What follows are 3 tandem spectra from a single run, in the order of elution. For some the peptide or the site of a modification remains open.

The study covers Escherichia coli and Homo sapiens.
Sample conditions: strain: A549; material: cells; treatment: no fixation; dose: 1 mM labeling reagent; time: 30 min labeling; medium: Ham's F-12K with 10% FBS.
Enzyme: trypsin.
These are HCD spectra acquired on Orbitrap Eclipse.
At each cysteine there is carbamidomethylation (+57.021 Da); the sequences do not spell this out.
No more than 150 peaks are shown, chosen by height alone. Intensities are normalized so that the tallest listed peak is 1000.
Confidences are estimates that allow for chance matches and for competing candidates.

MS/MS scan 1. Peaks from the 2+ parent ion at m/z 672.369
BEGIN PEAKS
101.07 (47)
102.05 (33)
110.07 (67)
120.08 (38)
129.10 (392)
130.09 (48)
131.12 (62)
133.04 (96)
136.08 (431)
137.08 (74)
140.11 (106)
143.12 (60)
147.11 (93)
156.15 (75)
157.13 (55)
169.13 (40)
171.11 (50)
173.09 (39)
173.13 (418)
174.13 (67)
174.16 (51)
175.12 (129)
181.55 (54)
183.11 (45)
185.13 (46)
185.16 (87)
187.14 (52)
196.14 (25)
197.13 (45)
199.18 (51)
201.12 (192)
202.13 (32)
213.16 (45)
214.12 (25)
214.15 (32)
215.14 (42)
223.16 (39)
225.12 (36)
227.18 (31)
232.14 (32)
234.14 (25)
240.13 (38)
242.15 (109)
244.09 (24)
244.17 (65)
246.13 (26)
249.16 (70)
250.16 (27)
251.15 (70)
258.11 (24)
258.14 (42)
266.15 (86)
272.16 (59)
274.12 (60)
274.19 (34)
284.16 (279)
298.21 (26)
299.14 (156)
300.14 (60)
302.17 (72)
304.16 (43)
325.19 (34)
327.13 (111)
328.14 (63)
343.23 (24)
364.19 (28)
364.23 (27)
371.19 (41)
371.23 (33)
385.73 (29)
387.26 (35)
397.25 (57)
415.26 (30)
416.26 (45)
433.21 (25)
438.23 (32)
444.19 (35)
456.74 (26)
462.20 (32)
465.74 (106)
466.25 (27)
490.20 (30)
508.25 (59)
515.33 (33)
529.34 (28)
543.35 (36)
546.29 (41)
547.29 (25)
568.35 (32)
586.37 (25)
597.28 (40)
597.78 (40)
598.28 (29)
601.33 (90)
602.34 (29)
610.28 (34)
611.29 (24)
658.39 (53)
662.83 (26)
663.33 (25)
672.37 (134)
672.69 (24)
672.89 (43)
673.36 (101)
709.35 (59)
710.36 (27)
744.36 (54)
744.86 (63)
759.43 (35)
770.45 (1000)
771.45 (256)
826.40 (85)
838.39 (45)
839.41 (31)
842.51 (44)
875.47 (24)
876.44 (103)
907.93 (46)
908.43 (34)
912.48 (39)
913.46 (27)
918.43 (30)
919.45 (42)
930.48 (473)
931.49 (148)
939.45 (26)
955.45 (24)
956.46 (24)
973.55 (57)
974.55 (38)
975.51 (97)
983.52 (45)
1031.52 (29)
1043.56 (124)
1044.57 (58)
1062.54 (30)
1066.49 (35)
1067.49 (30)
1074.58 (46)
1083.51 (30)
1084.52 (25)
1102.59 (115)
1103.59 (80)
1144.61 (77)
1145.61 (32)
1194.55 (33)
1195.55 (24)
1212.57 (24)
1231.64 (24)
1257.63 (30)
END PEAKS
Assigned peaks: 101.07 imm(Q); 102.05 imm(E); 175.12 y1; 214.15 a2; 225.12 b2-17; 232.14 y2; 242.15 b2; 371.19 b3; 529.34 y4; 658.39 y5; 672.37 p^2; 842.51 y6; 973.55 y7; 974.55 y7 iso1; 1102.59 y8; 1103.59 y8 iso1
Proposed sequence: LQEMK[Propionyl]EK[Propionyl]LGR
Confidence in the match: low
Competing matches: none

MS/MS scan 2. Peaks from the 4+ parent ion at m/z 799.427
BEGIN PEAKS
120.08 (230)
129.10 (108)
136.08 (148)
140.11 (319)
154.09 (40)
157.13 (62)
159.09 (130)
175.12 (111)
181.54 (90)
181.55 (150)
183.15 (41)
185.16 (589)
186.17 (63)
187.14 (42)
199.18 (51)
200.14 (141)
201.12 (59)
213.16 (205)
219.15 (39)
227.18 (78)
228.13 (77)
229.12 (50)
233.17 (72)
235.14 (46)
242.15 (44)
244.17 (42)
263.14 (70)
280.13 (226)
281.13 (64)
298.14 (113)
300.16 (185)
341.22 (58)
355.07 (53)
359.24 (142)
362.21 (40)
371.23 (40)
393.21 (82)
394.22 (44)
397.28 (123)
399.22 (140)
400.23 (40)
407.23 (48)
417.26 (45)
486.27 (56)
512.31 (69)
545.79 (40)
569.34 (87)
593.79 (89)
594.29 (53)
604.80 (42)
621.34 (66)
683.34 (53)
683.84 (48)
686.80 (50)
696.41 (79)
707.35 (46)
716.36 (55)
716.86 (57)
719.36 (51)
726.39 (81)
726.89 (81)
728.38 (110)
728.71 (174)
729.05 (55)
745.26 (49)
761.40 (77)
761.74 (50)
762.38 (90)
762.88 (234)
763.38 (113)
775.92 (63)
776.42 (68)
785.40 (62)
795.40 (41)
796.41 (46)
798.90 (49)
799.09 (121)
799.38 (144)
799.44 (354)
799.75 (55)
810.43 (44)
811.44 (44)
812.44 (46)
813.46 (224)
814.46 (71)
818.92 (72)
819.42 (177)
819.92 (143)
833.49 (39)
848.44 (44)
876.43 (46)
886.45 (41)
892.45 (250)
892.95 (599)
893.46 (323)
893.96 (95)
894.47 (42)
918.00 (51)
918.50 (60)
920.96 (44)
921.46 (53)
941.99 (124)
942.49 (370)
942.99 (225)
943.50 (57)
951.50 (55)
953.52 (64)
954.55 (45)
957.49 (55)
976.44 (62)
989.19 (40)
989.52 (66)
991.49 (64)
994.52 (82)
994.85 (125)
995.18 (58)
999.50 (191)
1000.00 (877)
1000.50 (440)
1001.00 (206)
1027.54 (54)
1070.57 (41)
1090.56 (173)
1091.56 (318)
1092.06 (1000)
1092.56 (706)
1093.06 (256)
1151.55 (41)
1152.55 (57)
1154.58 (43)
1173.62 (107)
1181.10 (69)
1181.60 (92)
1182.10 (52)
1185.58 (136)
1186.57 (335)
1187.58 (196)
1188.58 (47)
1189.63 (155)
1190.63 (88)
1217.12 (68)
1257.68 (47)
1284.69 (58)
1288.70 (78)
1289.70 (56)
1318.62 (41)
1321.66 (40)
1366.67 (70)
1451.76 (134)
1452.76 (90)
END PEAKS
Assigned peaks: 136.08 imm(Y); 159.09 imm(W); 175.12 y1; 185.16 a2; 186.17 a2 iso1; 213.16 b2; 300.16 internal EGI; 362.21 internal VYV; 371.23 a4; 399.22 b4; 400.23 b4 iso1; 407.23 y6^2; 417.26 y3; 512.31 b5; 545.79 y8^2; 726.39 y11^2; 726.89 y11^2 iso1; 775.92 y12^2; 776.42 y12^2 iso1; 813.46 y6; 814.46 y6 iso1; 833.49 b8; 918.00 y15^2; 918.50 y15^2 iso1; 951.50 y25^3; 994.52 y26^3; 994.85 y26^3 iso1; 995.18 y26^3 iso2; 1027.54 y27^3; 1090.56 y8; 1091.56 y8 iso1; 1173.62 b12; 1181.10 y20^2; 1181.60 y20^2 iso1; 1182.10 y20^2 iso2; 1189.63 y9; 1190.63 y9 iso1; 1288.70 y10; 1289.70 y10 iso1; 1451.76 y11; 1452.76 y11 iso1
Proposed sequence: LVEGILHAPDAGWGNLVYVVNYPK[Propionyl]DNKR picked at isotope +1
Confidence in the match: low
Competing matches: LVEGILHAPDAGWGNLVYVVNYPKDNK[Propionyl]R picked at isotope +1, very low

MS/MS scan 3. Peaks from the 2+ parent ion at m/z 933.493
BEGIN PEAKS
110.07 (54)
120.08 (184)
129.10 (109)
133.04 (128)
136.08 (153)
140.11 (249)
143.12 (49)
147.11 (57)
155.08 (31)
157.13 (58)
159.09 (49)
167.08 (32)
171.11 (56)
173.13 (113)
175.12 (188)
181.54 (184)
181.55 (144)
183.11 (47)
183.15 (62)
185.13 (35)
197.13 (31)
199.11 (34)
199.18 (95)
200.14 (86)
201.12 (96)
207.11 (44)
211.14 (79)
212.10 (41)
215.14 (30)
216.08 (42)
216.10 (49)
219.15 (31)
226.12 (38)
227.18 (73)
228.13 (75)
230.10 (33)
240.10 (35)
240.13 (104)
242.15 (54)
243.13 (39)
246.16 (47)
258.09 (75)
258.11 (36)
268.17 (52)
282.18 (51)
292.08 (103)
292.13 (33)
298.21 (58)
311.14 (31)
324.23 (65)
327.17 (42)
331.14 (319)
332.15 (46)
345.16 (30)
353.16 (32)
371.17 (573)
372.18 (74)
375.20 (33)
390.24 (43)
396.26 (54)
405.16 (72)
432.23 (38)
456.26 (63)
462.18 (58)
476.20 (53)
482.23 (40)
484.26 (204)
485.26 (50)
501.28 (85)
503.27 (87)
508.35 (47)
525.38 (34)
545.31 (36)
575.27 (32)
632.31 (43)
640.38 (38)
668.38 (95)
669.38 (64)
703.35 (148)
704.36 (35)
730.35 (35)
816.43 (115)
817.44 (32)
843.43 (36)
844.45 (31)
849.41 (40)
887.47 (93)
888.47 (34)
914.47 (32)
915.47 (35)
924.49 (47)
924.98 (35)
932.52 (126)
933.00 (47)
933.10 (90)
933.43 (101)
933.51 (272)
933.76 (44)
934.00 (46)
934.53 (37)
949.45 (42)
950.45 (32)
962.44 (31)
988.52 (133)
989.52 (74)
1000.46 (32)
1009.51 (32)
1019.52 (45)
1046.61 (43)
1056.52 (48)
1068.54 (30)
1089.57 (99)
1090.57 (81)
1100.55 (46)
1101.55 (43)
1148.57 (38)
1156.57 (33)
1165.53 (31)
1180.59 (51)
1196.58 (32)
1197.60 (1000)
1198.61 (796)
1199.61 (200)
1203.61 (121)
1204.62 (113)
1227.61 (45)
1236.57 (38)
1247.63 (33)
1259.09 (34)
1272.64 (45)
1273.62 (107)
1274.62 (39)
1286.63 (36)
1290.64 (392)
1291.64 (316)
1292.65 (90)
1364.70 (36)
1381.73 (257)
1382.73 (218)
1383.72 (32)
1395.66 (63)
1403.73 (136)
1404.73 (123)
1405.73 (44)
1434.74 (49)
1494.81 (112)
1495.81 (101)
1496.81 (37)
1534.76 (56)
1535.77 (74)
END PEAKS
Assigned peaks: 120.08 imm(F); 133.04 a1; 136.08 imm(Y); 159.09 imm(W); 175.12 y1; 230.10 a2; 258.09 b2; 324.23 internal PLL; 353.16 b3-18; 371.17 b3; 372.18 b3 iso1; 456.26 a4; 482.23 y4; 484.26 b4; 485.26 b4 iso1; 508.35 internal PLLK[Propionyl]; 640.38 a5; 668.38 b5; 669.38 b5 iso1; 730.35 y6; 843.43 y7; 914.47 y8; 915.47 y8 iso1; 933.00 p^2; 1100.55 y9; 1101.55 y9 iso1; 1197.60 y10; 1198.61 y10 iso1; 1199.61 y10 iso2; 1364.70 y11-17; 1381.73 y11; 1382.73 y11 iso1; 1383.72 y11 iso2; 1494.81 y12; 1495.81 y12 iso1; 1496.81 y12 iso2
Proposed sequence: CPLLK[Propionyl]PWALTFSYGR picked at isotope +1
Confidence in the match: fairly high
Competing matches: none
Elemental formula: C89H133N21O21S
Calculated monoisotopic mass: 1863.9706 Da
Organism: Homo sapiens